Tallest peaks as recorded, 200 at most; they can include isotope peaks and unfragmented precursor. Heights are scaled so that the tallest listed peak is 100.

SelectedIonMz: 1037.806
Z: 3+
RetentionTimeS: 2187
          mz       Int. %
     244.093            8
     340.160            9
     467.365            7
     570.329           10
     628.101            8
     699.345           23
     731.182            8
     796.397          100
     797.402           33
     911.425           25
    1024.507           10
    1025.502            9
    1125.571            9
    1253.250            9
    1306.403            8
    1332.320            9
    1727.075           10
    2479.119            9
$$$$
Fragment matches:
y_5	699.345
y_6 +P	796.397
y_7 +D	911.425
y_8 +L	1024.507
b_5	570.329
DQ internal	244.093
PNQ internal	340.160
y_6 M+1	797.402
y_8 M+1	1025.502
Sequences that fit:
  VKDQVEQQETNDQADEETLDPNQYFK, low

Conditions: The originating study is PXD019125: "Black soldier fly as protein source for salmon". The sample originates from Salmo salar. Sample conditions: material: skin mucus; time: 7 weeks of feeding. For digestion, trypsin was used. Tandem mass spectra were obtained on Q Exactive by means of HCD fragmentation.